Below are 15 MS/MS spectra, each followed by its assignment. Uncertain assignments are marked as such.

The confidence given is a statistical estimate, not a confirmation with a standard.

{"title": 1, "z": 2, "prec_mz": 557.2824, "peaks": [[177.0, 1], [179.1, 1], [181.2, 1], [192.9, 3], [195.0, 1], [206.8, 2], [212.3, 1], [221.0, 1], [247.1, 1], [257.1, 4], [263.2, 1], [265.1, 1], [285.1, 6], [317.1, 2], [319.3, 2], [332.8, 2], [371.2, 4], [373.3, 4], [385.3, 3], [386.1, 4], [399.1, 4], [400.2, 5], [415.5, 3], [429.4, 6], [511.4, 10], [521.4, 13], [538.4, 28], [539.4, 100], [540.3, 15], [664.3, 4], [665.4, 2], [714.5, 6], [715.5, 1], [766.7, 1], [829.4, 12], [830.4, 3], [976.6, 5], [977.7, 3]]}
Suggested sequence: HFDWLYAR(+6.02)
Probability correct: 0.90
Other candidates: none
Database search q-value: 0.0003
Source protein: Sorting nexin-18 (SNX18, Q96RF0)
Taxon: Homo sapiens
Labelled peaks:
| m/z | ion |
|---|---|
| 829.4 | y(6) |
| 511.4 | y(4)-NH3 |
| 714.5 | y(5) |
| 285.1 | b(2) |
| 976.6 | y(7) |
| 400.2 | b(3) |
| 257.1 | a(2) |
| 830.4 | y(6) isotope |
| 977.7 | y(7) isotope |
| 715.5 | y(5) isotope |
| 181.2 | y(1) |

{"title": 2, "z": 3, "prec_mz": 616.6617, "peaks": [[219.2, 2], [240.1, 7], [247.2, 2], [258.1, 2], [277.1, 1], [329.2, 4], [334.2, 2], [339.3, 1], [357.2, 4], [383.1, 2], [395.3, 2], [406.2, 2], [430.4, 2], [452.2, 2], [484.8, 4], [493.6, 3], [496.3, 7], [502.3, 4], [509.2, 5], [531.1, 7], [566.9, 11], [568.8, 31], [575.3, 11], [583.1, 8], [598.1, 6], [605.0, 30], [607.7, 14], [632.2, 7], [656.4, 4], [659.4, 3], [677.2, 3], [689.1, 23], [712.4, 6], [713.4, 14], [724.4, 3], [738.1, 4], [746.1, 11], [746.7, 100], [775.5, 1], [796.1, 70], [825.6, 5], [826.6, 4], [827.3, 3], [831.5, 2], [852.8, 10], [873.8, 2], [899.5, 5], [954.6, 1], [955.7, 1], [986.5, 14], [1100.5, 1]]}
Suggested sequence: GSLVDNIQQHFLLSDR(+6.02)
Probability correct: 0.99
Other candidates: none
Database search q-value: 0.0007
Source protein: Acidic fibroblast growth factor intracellular-binding protein (FIBP, O43427)
Taxon: Homo sapiens
Labelled peaks:
| m/z | ion |
|---|---|
| 746.7 | y(12)^2+ |
| 796.1 | y(13)^2+ |
| 568.8 | y(14)^3+ |
| 689.1 | y(11)^2+ |
| 575.3 | y(9)^2+ |
| 852.8 | y(14)^2+ |
| 632.2 | y(10)^2+ |
| 240.1 | b(3)-H2O |
| 496.3 | y(4) |
| 531.1 | y(13)^3+ |
| 825.6 | b(15)-H2O^2+ |
| 357.2 | b(4) |
| 502.3 | y(8)-H2O^2+ |
| 329.2 | a(4) |
| 677.2 | b(12)^2+ |
| 827.3 | b(8) |
| 724.4 | b(13)-H2O^2+ |
| 258.1 | b(3) |
| 383.1 | y(3) |

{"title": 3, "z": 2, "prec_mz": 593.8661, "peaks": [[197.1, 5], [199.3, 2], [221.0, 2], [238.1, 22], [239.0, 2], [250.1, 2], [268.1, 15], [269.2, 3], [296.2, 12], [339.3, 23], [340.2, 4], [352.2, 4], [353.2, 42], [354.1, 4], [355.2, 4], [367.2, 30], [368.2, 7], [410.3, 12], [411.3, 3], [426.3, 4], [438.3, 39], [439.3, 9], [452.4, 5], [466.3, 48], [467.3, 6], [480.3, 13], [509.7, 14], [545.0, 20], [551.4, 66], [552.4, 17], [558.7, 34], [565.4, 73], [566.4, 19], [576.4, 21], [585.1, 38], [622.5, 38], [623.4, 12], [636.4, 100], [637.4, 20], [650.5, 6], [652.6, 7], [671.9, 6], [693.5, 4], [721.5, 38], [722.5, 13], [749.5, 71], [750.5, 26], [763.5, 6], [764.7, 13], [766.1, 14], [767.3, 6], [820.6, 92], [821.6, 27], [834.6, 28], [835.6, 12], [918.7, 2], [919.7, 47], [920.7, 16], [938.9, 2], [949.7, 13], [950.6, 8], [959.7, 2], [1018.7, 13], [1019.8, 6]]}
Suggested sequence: APVVAIAVLDGR(+6.02)
Probability correct: 0.99
Other candidates: none
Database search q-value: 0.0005
Source protein: Lethal(2) giant larvae protein homolog 1 (LLGL1, Q15334)
Taxon: Homo sapiens
Labelled peaks:
| m/z | ion |
|---|---|
| 636.4 | y(6) |
| 820.6 | y(8) |
| 565.4 | y(5) |
| 749.5 | y(7) |
| 551.4 | b(6) |
| 466.3 | y(4) |
| 919.7 | y(9) |
| 353.2 | y(3) |
| 438.3 | b(5) |
| 585.1 | prec-H2O^2+ |
| 721.5 | b(8) |
| 622.5 | b(7) |
| 558.7 | y(11)^2+ |
| 367.2 | b(4) |
| 834.6 | b(9) |
| 821.6 | y(8) isotope |
| 750.5 | y(7) isotope |
| 339.3 | a(4) |
| 238.1 | y(2) |
| 637.4 | y(6) isotope |
| 566.4 | y(5) isotope |
| 552.4 | b(6) isotope |
| 920.7 | y(9) isotope |
| 268.1 | b(3) |
| 722.5 | b(8) isotope |
| 1018.7 | y(10) |
| 949.7 | b(10) |
| 623.4 | b(7) isotope |
| 835.6 | b(9) isotope |
| 410.3 | a(5) |
| 439.3 | b(5) isotope |
| 950.6 | b(10) isotope |
| 368.2 | b(4) isotope |
| 467.3 | y(4) isotope |
| 1019.8 | y(10) isotope |
| 354.1 | y(3) isotope |
| 693.5 | a(8) |
| 250.1 | b(3)-H2O |

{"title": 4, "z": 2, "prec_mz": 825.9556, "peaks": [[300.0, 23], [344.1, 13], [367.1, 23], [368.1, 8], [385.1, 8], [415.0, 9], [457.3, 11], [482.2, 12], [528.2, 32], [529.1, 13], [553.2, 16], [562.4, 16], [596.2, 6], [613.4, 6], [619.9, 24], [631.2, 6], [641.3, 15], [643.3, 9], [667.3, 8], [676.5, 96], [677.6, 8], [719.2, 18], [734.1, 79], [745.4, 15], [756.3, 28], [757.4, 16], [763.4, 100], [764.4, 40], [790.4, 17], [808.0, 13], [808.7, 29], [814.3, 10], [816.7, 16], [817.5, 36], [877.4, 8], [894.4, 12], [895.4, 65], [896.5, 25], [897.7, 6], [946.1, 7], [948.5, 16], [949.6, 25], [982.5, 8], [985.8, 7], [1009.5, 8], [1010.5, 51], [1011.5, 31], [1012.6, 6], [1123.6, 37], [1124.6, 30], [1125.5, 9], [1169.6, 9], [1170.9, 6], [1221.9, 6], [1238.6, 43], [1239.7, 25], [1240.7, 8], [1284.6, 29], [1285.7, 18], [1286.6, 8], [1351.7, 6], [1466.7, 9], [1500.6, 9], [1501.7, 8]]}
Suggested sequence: ALDIDLDK(+4.03)PLADSEK(+4.03)
Probability correct: 0.99
Other candidates: none
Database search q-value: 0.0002
Source protein: AP-3 complex subunit delta-1 (AP3D1, O14617)
Taxon: Homo sapiens
Labelled peaks:
| m/z | ion |
|---|---|
| 763.4 | y(7) |
| 676.5 | y(12)^2+ |
| 734.1 | y(13)^2+ |
| 895.4 | y(8) |
| 1010.5 | y(9) |
| 1238.6 | y(11) |
| 764.4 | y(7) isotope |
| 1123.6 | y(10) |
| 528.2 | b(5) |
| 1011.5 | y(9) isotope |
| 1124.6 | y(10) isotope |
| 1284.6 | b(12) |
| 756.3 | b(7) |
| 896.5 | y(8) isotope |
| 1239.7 | y(11) isotope |
| 619.9 | y(11)^2+ |
| 367.1 | y(3) |
| 300.0 | b(3) |
| 1285.7 | b(12) isotope |
| 790.4 | y(14)^2+ |
| 757.4 | b(7) isotope |
| 553.2 | y(5) |
| 562.4 | y(10)^2+ |
| 641.3 | b(6) |
| 745.4 | y(7)-H2O |
| 529.1 | b(5) isotope |
| 482.2 | y(4) |
| 1169.6 | b(11) |
| 1466.7 | y(13) |
| 1500.6 | b(14) |
| 877.4 | y(8)-H2O |
| 1501.7 | b(14) isotope |
| 385.1 | a(4) |
| 368.1 | y(3) isotope |
| 667.3 | y(12)-H2O^2+ |
| 613.4 | a(6) |
| 1351.7 | y(12) |

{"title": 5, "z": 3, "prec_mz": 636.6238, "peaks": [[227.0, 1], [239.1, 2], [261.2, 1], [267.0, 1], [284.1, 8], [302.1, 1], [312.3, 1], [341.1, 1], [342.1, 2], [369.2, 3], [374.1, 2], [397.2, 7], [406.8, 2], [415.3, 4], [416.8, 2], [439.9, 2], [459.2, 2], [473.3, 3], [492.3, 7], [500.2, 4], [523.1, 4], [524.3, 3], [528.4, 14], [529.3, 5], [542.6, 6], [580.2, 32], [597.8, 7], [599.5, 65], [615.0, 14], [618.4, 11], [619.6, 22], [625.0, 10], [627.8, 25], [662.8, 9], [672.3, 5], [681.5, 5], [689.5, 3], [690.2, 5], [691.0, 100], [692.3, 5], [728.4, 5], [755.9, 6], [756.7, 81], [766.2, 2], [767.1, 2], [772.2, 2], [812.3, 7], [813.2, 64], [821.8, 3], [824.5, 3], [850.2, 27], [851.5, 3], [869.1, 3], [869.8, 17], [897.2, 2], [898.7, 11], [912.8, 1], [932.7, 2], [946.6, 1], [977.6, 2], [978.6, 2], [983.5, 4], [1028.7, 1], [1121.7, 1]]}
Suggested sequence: GIIIMGEDDDSHPSEMR(+6.02)
Probability correct: 0.99
Other candidates: none
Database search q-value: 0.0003
Source protein: PITH domain-containing protein 1 (PITHD1, Q9GZP4)
Taxon: Homo sapiens
Labelled peaks:
| m/z | ion |
|---|---|
| 691.0 | y(12)^2+ or b(13)^2+ |
| 756.7 | y(13)^2+ |
| 813.2 | y(14)^2+ |
| 580.2 | y(15)^3+ |
| 869.8 | y(15)^2+ |
| 528.4 | b(5) or y(4) |
| 625.0 | y(5) |
| 662.8 | y(11)^2+ |
| 284.1 | b(3) |
| 397.2 | b(4) |
| 597.8 | y(10)^2+ |
| 415.3 | b(8)^2+ |

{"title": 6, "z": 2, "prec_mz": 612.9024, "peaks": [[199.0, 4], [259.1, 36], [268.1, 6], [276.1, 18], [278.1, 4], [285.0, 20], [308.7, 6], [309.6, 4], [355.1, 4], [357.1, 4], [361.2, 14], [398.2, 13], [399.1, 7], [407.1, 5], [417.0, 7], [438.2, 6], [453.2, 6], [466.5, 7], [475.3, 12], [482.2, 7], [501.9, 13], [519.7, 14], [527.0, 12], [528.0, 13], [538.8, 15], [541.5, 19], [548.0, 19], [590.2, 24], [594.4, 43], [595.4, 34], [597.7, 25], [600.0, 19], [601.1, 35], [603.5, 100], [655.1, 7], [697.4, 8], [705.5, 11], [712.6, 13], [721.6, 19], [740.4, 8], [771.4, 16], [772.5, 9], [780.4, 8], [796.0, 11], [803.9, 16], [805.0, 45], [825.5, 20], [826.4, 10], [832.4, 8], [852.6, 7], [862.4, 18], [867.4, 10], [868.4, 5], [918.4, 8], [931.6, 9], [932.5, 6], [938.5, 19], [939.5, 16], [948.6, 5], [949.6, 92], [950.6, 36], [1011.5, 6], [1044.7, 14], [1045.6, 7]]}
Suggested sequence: IR(+6.02)PFAVAAVLR(+6.02)
Probability correct: 0.99
Other candidates: none
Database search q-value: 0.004
Source protein: Phenylalanine--tRNA ligase beta subunit (FARSB, Q9NSD9)
Taxon: Homo sapiens
Labelled peaks:
| m/z | ion |
|---|---|
| 603.5 | prec-H2O^2+ |
| 949.6 | y(9) |
| 950.6 | y(9) isotope |
| 259.1 | b(2)-NH3 |
| 276.1 | b(2) |
| 1044.7 | b(10) |
| 475.3 | y(9)^2+ |
| 705.5 | y(7) |
| 931.6 | b(9) |
| 832.4 | b(8) |
| 1045.6 | b(10) isotope |
| 852.6 | y(8) |
| 355.1 | b(3)-H2O |

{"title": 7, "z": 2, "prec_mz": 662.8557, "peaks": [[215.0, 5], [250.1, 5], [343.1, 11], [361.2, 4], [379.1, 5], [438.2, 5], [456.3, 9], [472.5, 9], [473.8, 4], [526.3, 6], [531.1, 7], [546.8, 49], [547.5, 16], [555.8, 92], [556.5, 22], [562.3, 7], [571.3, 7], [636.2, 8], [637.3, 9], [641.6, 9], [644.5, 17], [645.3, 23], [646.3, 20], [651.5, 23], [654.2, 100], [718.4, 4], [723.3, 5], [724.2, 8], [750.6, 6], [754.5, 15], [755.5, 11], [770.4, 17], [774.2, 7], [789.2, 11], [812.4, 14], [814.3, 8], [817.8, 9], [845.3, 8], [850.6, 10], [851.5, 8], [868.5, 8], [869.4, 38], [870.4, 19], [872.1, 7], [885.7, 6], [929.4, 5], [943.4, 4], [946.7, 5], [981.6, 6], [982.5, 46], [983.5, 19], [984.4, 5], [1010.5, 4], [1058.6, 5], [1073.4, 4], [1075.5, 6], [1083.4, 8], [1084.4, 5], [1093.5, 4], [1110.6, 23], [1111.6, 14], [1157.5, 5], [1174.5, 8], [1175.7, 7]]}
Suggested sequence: TLQLDNNFEVK(+4.03)
Probability correct: 0.99
Other candidates: none
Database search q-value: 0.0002
Source protein: Pre-mRNA-processing factor 19 (PRPF19, Q9UMS4)
Taxon: Homo sapiens
Labelled peaks:
| m/z | ion |
|---|---|
| 654.2 | prec-H2O^2+ |
| 555.8 | y(9)^2+ |
| 546.8 | y(9)-H2O^2+ |
| 982.5 | y(8) |
| 869.4 | y(7) |
| 1110.6 | y(9) |
| 870.4 | y(7) isotope |
| 983.5 | y(8) isotope |
| 754.5 | y(6) |
| 1111.6 | y(9) isotope |
| 343.1 | b(3) |
| 456.3 | b(4) |
| 1174.5 | b(10) |
| 571.3 | b(5) |
| 1175.7 | b(10) isotope |
| 526.3 | y(4) |
| 1075.5 | b(9) |
| 250.1 | y(2) |
| 215.0 | b(2) |
| 1058.6 | b(9)-NH3 |
| 929.4 | b(8)-NH3 |
| 1157.5 | b(10)-NH3 |
| 379.1 | y(3) |
| 438.2 | b(4)-H2O |
| 361.2 | y(3)-H2O |
| 1093.5 | y(9)-NH3 |

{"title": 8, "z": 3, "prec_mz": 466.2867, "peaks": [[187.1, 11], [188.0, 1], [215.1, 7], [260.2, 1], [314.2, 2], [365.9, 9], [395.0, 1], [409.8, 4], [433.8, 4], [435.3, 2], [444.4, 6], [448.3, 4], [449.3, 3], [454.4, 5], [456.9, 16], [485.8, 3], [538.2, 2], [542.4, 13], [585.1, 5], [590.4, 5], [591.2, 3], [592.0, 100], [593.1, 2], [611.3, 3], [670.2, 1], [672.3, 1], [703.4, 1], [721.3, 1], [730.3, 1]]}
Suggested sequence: TIVITSHPGQIVK(+4.03)
Probability correct: 0.85
Other candidates: none
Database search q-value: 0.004
Source protein: DnaJ homolog subfamily A member 1 (DNAJA1, P31689)
Taxon: Homo sapiens
Labelled peaks:
| m/z | ion |
|---|---|
| 592.0 | y(11)^2+ |
| 542.4 | y(10)^2+ |
| 187.1 | a(2) |
| 215.1 | b(2) |
| 485.8 | y(9)^2+ |
| 435.3 | y(8)^2+ |

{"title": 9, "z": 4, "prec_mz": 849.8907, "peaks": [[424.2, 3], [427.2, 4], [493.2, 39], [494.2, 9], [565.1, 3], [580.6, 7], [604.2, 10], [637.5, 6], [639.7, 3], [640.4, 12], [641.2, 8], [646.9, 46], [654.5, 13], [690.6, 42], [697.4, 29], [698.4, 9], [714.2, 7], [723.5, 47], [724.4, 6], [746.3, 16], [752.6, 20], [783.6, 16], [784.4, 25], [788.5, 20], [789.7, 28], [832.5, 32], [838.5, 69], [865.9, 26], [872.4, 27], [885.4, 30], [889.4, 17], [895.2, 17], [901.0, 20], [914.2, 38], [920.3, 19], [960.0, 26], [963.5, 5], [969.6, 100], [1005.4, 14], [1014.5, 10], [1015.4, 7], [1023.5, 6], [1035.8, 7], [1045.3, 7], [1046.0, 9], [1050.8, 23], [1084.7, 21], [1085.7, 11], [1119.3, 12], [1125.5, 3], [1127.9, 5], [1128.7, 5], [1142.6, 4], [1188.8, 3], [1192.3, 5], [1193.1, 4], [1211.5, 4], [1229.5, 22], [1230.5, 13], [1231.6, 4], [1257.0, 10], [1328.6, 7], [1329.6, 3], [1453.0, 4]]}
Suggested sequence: SC(+57.02)HGR(+6.02)PPPQHFYNSEHMVSQETSGFPSQR(+6.02)
Probability correct: 0.99
Other candidates: none
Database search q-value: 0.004
Source protein: H/ACA ribonucleoprotein complex non-core subunit NAF1 (NAF1, Q96HR8)
Taxon: Homo sapiens
Labelled peaks:
| m/z | ion |
|---|---|
| 969.6 | b(16)^2+ |
| 723.5 | b(18)^3+ |
| 646.9 | b(16)^3+ |
| 690.6 | b(17)^3+ |
| 493.2 | y(4) |
| 885.4 | y(8) |
| 697.4 | y(6) |
| 784.4 | y(7) |
| 1050.8 | y(27)^3+ |
| 1229.5 | y(11) |
| 1084.7 | b(18)^2+ |
| 901.0 | b(15)^2+ or b(23)^3+ |
| 752.6 | b(19)^3+ |
| 746.3 | y(19)^3+ or b(19)-H2O^3+ |
| 654.5 | b(11)^2+ |
| 1230.5 | y(11) isotope |
| 640.4 | y(5) |
| 1014.5 | y(9) |
| 604.2 | b(5) |
| 1257.0 | b(21)^2+ |
| 494.2 | y(4) isotope |
| 698.4 | y(6) isotope |
| 1328.6 | y(12) |
| 1015.4 | y(9) isotope |
| 1023.5 | b(9) |
| 1127.9 | b(19)^2+ |
| 1211.5 | y(11)-H2O |
| 1142.6 | y(10) |
| 1329.6 | y(12) isotope |
| 424.2 | b(4)-H2O |
| 1125.5 | y(10)-NH3 |

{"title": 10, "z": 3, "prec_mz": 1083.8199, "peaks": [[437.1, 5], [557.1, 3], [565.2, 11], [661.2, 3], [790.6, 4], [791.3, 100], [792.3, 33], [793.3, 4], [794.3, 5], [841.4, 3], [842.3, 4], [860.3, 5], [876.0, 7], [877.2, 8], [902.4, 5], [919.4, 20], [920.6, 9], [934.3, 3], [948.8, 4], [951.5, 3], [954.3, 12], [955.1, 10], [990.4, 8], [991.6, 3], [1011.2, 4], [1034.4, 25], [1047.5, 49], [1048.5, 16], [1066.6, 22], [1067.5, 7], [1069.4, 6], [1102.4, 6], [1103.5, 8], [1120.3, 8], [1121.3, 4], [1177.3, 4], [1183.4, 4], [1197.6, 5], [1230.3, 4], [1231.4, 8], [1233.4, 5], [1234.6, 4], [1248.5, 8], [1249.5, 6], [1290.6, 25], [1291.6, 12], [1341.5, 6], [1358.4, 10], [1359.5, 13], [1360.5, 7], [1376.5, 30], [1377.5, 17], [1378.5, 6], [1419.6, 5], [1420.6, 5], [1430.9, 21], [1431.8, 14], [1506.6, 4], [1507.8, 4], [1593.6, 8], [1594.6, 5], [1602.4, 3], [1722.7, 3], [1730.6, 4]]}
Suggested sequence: SSSQPSSC(+57.02)C(+57.02)SDPSK(+4.03)PGGNVEGATQSLAEQMR(+6.02)
Probability correct: 0.75
Other candidates: none
Labelled peaks:
| m/z | ion |
|---|---|
| 1034.4 | y(20)^2+ |
| 1430.9 | y(27)^2+ |
| 954.3 | y(27)^3+ |
| 876.0 | y(17)^2+ |
| 1069.4 | y(9) |
| 1197.6 | y(11) |
| 1183.4 | b(11) |
| 951.5 | y(8)-NH3 |
| 557.1 | b(6)-NH3 |
| 661.2 | b(7) |

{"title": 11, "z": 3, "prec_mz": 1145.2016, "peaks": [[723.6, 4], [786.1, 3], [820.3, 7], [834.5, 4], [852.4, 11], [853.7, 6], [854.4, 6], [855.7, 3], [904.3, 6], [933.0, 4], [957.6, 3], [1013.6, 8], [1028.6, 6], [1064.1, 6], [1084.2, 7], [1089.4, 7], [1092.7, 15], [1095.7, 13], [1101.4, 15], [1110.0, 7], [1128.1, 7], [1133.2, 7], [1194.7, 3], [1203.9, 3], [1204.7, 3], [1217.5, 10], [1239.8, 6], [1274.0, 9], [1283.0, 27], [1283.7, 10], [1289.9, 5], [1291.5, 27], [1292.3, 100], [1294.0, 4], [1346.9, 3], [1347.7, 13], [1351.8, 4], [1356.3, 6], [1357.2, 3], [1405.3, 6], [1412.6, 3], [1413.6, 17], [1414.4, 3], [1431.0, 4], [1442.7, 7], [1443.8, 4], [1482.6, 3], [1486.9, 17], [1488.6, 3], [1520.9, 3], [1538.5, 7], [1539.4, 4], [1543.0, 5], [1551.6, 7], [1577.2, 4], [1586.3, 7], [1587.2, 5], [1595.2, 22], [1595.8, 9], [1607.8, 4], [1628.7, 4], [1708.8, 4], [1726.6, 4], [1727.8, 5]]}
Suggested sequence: LK(+4.03)SEFNEPGEDFTEVHQNWNAHSSASEHAK(+4.03)
Probability correct: 0.99
Other candidates: none
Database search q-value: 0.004
Source protein: H/ACA ribonucleoprotein complex non-core subunit NAF1 (NAF1, Q96HR8)
Taxon: Homo sapiens
Labelled peaks:
| m/z | ion |
|---|---|
| 1291.5 | y(23)^2+ |
| 1283.0 | y(23)-H2O^2+ or y(23)-NH3^2+ |
| 1595.2 | y(28)^2+ |
| 1413.6 | y(25)^2+ |
| 1486.9 | y(26)^2+ |
| 1092.7 | y(19)^2+ |
| 852.4 | b(7) |
| 820.3 | y(8) |
| 1442.7 | y(13) |
| 854.4 | y(15)^2+ |
| 1356.3 | y(24)^2+ |
| 1727.8 | b(15) isotope |
| 1726.6 | b(15) |
| 1708.8 | b(15)-H2O |
| 723.6 | b(6) |
| 1443.8 | y(13) isotope |
| 957.6 | y(9) |

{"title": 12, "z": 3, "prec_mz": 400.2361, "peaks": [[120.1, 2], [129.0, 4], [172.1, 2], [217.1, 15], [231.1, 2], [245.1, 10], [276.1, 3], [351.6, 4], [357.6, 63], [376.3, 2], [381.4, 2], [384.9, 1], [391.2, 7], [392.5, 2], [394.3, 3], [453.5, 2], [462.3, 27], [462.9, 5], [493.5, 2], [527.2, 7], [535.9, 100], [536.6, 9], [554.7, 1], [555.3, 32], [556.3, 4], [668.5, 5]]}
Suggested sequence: GAFGK(+4.03)PQGTVAR(+6.02)
Probability correct: 0.35
Other candidates: none
Labelled peaks:
| m/z | ion |
|---|---|
| 535.9 | y(10)^2+ |
| 357.6 | y(10)^3+ |
| 462.3 | y(9)^2+ |
| 129.0 | b(2) |
| 276.1 | b(3) |
| 394.3 | prec-H2O^3+ |
| 381.4 | y(11)^3+ |
| 120.1 | F immonium |

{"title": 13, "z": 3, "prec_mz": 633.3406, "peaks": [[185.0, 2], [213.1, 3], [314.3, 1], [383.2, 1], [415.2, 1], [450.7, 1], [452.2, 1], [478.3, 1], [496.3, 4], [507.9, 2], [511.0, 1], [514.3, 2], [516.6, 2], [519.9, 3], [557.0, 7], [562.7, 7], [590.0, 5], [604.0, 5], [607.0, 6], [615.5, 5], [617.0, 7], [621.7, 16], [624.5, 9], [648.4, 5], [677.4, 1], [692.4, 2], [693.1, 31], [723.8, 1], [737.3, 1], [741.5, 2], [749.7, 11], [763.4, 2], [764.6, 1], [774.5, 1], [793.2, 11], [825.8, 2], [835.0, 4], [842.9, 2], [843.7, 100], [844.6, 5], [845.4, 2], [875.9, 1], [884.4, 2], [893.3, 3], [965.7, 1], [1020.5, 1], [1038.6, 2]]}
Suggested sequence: LVTSIGDVVNHDPVVGDR(+6.02)
Probability correct: 0.99
Other candidates: none
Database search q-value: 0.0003
Source protein: Glycogen phosphorylase, brain form (PYGB, P11216)
Taxon: Homo sapiens
Labelled peaks:
| m/z | ion |
|---|---|
| 843.7 | y(16)^2+ |
| 693.1 | y(13)^2+ |
| 749.7 | y(14)^2+ |
| 793.2 | y(15)^2+ or b(16)-H2O^2+ |
| 617.0 | b(12)-H2O^2+ |
| 562.7 | y(16)^3+ |
| 607.0 | y(11)^2+ |
| 648.4 | y(6) |
| 496.3 | b(5)-H2O |
| 893.3 | y(17)^2+ |
| 213.1 | b(2) |
| 514.3 | b(5) |

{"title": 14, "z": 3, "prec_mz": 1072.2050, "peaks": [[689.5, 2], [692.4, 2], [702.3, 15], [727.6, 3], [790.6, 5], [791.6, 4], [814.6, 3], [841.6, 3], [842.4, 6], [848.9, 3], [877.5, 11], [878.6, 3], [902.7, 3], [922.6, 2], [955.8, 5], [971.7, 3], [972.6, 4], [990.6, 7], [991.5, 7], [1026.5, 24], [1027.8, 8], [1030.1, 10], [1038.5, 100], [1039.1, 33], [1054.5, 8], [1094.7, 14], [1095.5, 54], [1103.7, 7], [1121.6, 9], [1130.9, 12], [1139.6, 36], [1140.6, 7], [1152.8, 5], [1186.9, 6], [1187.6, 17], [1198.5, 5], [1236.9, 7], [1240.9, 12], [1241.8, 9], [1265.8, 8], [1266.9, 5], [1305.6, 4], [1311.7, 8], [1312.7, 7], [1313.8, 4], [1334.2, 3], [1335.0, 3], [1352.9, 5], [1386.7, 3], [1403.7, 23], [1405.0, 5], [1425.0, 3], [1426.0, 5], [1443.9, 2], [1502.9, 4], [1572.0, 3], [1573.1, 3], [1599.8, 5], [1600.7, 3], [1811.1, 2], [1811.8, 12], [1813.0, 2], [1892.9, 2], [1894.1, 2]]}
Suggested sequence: WIDTQVVLALPYDTPVPGYMNNTVNTMR(+6.02)
Probability correct: 0.90
Other candidates: none
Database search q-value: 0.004
Source protein: Glycogen phosphorylase, liver form (PYGL, P06737)
Taxon: Homo sapiens
Labelled peaks:
| m/z | ion |
|---|---|
| 1038.5 | y(18)^2+ |
| 1095.5 | y(19)^2+ |
| 1139.6 | b(10) |
| 1026.5 | b(9) |
| 1403.7 | y(12) |
| 702.3 | y(12)^2+ |
| 1130.9 | y(20)^2+ or b(20)^2+ |
| 1811.8 | b(16) |
| 1140.6 | b(10) isotope |
| 842.4 | b(7) |
| 1599.8 | y(14) |
| 1502.9 | y(13) |
| 1386.7 | y(12)-NH3 |
| 1600.7 | y(14) isotope |
| 1813.0 | b(16) isotope |

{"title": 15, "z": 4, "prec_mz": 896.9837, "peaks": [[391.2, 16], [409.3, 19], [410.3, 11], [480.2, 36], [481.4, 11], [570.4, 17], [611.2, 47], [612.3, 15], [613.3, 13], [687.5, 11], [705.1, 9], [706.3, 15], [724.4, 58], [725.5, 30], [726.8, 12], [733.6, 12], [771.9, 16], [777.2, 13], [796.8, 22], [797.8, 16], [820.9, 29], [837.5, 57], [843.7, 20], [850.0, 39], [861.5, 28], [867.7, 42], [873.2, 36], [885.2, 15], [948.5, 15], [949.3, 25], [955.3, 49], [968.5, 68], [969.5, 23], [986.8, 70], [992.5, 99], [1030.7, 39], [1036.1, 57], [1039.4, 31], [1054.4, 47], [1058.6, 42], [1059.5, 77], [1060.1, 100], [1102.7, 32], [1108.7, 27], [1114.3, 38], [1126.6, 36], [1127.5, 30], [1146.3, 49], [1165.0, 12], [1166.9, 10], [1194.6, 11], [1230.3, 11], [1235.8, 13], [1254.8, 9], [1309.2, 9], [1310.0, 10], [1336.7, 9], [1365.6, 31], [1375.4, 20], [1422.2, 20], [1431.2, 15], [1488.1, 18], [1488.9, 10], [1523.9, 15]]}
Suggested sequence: LK(+4.03)PAFIK(+4.03)PYGTVTAANSSFLTDGASAMLIMAEEK(+4.03)
Probability correct: 0.90
Other candidates: none
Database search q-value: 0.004
Source protein: Trifunctional enzyme subunit beta, mitochondrial (HADHB, P55084)
Taxon: Homo sapiens
Labelled peaks:
| m/z | ion |
|---|---|
| 992.5 | b(29)^3+ or b(19)-H2O^2+ |
| 968.5 | y(8) |
| 724.4 | y(6) |
| 837.5 | y(7) |
| 1036.1 | b(30)^3+ |
| 611.2 | y(5) |
| 1058.6 | b(20)^2+ |
| 1114.3 | y(32)^3+ |
| 873.2 | b(26)^3+ |
| 480.2 | y(4) |
| 1126.6 | y(10) |
| 1102.7 | b(32)^3+ |
| 1039.4 | y(9) |
| 725.5 | y(6) isotope |
| 1127.5 | y(10) isotope |
| 1108.7 | b(21)^2+ |
| 969.5 | y(8) isotope |
| 1422.2 | b(28)-H2O^2+ |
| 409.3 | y(3) |
| 1488.1 | b(29)^2+ |
| 391.2 | y(3)-H2O |
| 612.3 | y(5) isotope |
| 1431.2 | b(28)^2+ |
| 1230.3 | b(24)^2+ |
| 481.4 | y(4) isotope |
| 1194.6 | b(23)^2+ |
| 1309.2 | b(26)^2+ |

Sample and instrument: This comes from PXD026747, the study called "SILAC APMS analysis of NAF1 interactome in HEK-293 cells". Material from Homo sapiens was analysed. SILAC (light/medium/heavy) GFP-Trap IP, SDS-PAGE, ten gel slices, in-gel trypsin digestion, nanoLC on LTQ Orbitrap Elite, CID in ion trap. Protease for the digest: trypsin. Measured on LTQ Orbitrap Elite. Expect fragment mass errors of up to 0.5 m/z.